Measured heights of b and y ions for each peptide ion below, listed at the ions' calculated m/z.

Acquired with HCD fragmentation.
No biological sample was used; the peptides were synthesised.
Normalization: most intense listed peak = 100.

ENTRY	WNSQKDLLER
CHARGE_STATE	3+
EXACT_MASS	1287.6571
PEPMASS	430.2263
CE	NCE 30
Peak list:
(175.119,66) <y1>
(265.668,3) <y4²⁺>
(301.130,12) <b2>
(304.162,45) <y2>
(387.229,15) <y6²⁺>
(388.162,5) <b3>
(417.246,92) <y3>
(451.259,5) <y7²⁺>
(494.775,44) <y8²⁺>
(530.330,70) <y4>
(551.796,71) <y9²⁺>
(645.357,100) <y5>
(759.342,3) <b6>
(773.452,41) <y6>
(901.510,7) <y7>
END

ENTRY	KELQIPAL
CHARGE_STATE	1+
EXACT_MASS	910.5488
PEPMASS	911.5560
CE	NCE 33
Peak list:
(132.102,10) <y1>
(258.145,28) <b2>
(300.192,39) <y3>
(371.229,45) <b3>
(413.276,15) <y4>
(499.287,40) <b4>
(612.372,100) <b5>
END

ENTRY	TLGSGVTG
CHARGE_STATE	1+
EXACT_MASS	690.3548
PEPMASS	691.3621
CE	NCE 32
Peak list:
(177.087,80) <y2>
(215.139,84) <b2>
(272.160,48) <b3>
(359.193,32) <b4>
(416.214,62) <b5>
(477.230,38) <y6>
(515.282,100) <b6>
(616.330,34) <b7>
END

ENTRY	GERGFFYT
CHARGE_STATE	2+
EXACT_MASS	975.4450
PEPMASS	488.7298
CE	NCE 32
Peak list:
(120.066,44) <y1>
(283.129,14) <y2>
(343.172,6) <b3>
(347.669,1) <b6²⁺>
(400.194,3) <b4>
(547.262,23) <b5>
(694.331,100) <b6>
(857.394,28) <b7>
END

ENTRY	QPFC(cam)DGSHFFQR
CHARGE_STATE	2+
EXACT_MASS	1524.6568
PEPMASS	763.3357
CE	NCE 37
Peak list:
(175.119,63) <y1>
(226.119,6) <b2>
(303.178,25) <y2>
(373.187,12) <b3>
(439.717,6) <y7²⁺>
(450.246,46) <y3>
(577.246,8) <y9²⁺>
(597.314,62) <y4>
(650.780,6) <y10²⁺>
(699.306,5) <y11²⁺>
(734.373,35) <y5>
(821.405,21) <y6>
(878.427,100) <y7>
(993.454,45) <y8>
(1153.484,32) <y9>
(1300.553,52) <y10>
END

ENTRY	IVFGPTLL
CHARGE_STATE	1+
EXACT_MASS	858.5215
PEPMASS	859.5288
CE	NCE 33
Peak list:
(213.160,35) <b2>
(245.186,33) <y2>
(346.234,9) <y3>
(417.250,18) <b4>
(443.286,100) <y4>
(500.308,33) <y5>
(615.350,17) <b6>
(647.376,34) <y6>
(728.434,14) <b7>
END

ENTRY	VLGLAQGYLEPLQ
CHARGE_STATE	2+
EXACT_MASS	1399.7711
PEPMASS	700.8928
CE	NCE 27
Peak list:
(147.076,74) <y1>
(213.160,2) <b2>
(260.160,15) <y2>
(270.181,5) <b3>
(357.213,100) <y3>
(383.265,3) <b4>
(454.302,3) <b5>
(486.256,9) <y4>
(582.361,6) <b6>
(599.340,2) <y5>
(639.382,3) <b7>
(802.446,9) <b8>
(819.425,2) <y7>
(915.530,8) <b9>
(947.483,1) <y8>
(1044.572,24) <b10>
(1141.625,2) <b11>
(1254.709,6) <b12>
END

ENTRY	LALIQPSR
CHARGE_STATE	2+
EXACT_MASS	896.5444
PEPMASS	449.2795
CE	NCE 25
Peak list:
(175.119,4) <y1>
(185.128,65) <b2>
(244.135,7) <y4²⁺>
(298.213,52) <b3>
(300.677,8) <y5²⁺>
(357.219,26) <y6²⁺>
(359.204,63) <y3>
(392.737,4) <y7²⁺>
(411.297,9) <b4>
(487.262,100) <y4>
(539.355,4) <b5>
(600.346,81) <y5>
(713.430,78) <y6>
(784.468,30) <y7>
END

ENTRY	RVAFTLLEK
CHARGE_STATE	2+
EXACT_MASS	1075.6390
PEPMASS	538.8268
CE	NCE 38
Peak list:
(147.113,47) <y1>
(276.155,21) <y2>
(288.169,2) <b5²⁺>
(327.214,5) <b3>
(389.239,11) <y3>
(474.282,12) <b4>
(502.324,1) <y4>
(575.330,58) <b5>
(688.414,100) <b6>
(801.498,36) <b7>
(821.477,1) <y7>
(930.541,21) <b8>
END

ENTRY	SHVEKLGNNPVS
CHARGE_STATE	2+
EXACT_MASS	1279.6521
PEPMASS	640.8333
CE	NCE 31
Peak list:
(106.050,4) <y1>
(225.098,100) <b2>
(302.171,40) <y3>
(324.167,37) <b3>
(416.214,5) <y4>
(433.230,8) <b8²⁺>
(453.209,14) <b4>
(490.251,20) <b9²⁺>
(530.257,36) <y5>
(538.778,61) <b10²⁺>
(581.304,8) <b5>
(588.312,53) <b11²⁺>
(597.317,18) <y11²⁺>
(694.388,7) <b6>
(700.362,7) <y7>
(828.457,7) <y8>
(865.453,7) <b8>
(957.500,25) <y9>
(979.496,32) <b9>
(1056.568,33) <y10>
END

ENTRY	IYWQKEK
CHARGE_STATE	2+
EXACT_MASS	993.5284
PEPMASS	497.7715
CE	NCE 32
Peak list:
(147.113,6) <y1>
(276.155,6) <y2>
(277.155,17) <b2>
(359.698,8) <y5²⁺>
(360.197,3) <b5²⁺>
(404.250,24) <y3>
(441.229,30) <y6²⁺>
(463.234,1) <b3>
(532.309,19) <y4>
(591.293,2) <b4>
(718.388,100) <y5>
(719.388,29) <b5>
(848.430,2) <b6>
(881.452,49) <y6>
END

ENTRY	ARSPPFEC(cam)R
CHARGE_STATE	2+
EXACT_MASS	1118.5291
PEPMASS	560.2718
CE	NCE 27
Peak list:
(175.119,18) <y1>
(228.146,31) <b2>
(315.178,38) <b3>
(335.150,97) <y2>
(403.187,23) <y6²⁺>
(446.703,11) <y7²⁺>
(656.352,10) <b6>
(708.313,11) <y5>
(785.394,100) <b7>
(805.366,49) <y6>
(892.398,59) <y7>
(945.425,16) <b8>
END

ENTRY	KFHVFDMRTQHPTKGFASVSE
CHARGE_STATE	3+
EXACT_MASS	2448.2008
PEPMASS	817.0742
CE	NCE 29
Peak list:
(148.060,58) <y1>
(235.092,100) <y2>
(276.171,21) <b2>
(334.161,5) <y3>
(413.230,37) <b3>
(512.298,32) <b4>
(645.824,11) <b10²⁺>
(659.366,5) <b5>
(696.320,5) <y7>
(714.354,42) <b11²⁺>
(774.393,74) <b6>
(813.404,16) <b13²⁺>
(838.415,53) <y15²⁺>
(877.451,16) <b14²⁺>
(895.928,11) <y16²⁺>
(905.962,11) <b15²⁺>
(969.462,37) <y17²⁺>
(979.496,11) <b16²⁺>
(1015.015,16) <b17²⁺>
(1018.997,47) <y18²⁺>
(1022.515,21) <y10>
(1058.531,32) <b18²⁺>
(1087.526,26) <y19²⁺>
(1108.065,16) <b19²⁺>
(1151.581,5) <b20²⁺>
(1161.060,21) <y20²⁺>
END

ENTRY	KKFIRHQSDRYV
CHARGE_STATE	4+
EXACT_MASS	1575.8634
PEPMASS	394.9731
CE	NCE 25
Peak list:
(129.102,14) <b2²⁺>
(342.538,29) <b8³⁺>
(384.188,29) <y6²⁺>
(405.758,86) <b6²⁺>
(440.898,14) <y10³⁺>
(483.597,100) <y11³⁺>
(552.278,43) <y4>
(639.310,43) <y5>
(660.844,14) <y10²⁺>
END